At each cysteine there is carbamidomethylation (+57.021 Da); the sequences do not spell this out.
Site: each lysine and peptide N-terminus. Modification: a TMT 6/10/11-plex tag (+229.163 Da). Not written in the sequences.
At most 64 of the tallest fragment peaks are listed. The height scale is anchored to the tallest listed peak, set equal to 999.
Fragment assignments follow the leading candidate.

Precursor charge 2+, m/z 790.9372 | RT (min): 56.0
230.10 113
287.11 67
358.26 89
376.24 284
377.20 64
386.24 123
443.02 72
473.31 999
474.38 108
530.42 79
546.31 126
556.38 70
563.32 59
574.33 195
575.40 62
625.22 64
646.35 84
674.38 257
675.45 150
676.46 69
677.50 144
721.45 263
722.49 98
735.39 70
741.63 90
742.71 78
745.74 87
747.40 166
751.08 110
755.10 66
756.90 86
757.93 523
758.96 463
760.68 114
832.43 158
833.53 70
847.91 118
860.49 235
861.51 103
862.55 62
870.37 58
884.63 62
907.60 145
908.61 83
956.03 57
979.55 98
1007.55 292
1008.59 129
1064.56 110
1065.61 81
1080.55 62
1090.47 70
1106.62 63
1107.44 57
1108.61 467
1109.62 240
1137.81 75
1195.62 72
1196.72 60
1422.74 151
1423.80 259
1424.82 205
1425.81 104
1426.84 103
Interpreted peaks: 287.11 [b1] | 358.26 [a2 or y1-H2O] | 376.24 [y1] | 377.20 [y1 iso1] | 386.24 [b2] | 473.31 [y2] | 474.38 [y2 iso1] | 546.31 [b3] | 556.38 [y3-H2O] | 574.33 [y3] | 575.40 [y3 iso1] | 646.35 [a4] | 674.38 [b4] | 721.45 [y4] | 722.49 [y4 iso1] | 832.43 [a5] | 860.49 [b5] | 861.51 [b5 iso1] | 907.60 [y5] | 908.61 [y5 iso1] | 979.55 [a6] | 1007.55 [b6] | 1008.59 [b6 iso1] | 1080.55 [a7] | 1090.47 [b7-H2O] | 1108.61 [b7] | 1109.62 [b7 iso1] | 1195.62 [y7] | 1196.72 [y7 iso1]
Possible peptides:
  GVCQWFTPK | confident
Mods: only the fixed ones
Elemental formula: C68[13C]8H115N15[15N]2O17S
Monoisotopic mass: 1579.8587 Da
Mass error: +0.7 ppm
Explained intensity: 55%
Organism: Pelagomonas calceolata
Precursor neutral mass: 1579.860 Da
Residues the ladder does not order: none

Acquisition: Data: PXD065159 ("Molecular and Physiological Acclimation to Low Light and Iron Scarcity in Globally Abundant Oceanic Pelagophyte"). The analysed material came from Pelagomonas calceolata. The study examines how the marine pelagophyte Pelagomonas calceolata acclimates to combined iron and light limitation. Cultures grown at high or low light and iron replete, deplete, or iron-resupplied were sampled at day and night for TMT-labelled proteomics, pooled into five TMT 10-plex sets with internal reference channels and fractionated by high-pH chromatography. Sample conditions: strain: CCMP1756; material: cells; medium: Aquil synthetic seawater; mixed conditions: iron replete, deplete and resupply at high and low light, day and night, plus pooled reference; fraction: 9. Digestion: trypsin. MS2 spectra: CID, acquired on LTQ Orbitrap Velos. Fragments were measured at unit resolution, so match them within 0.5 m/z.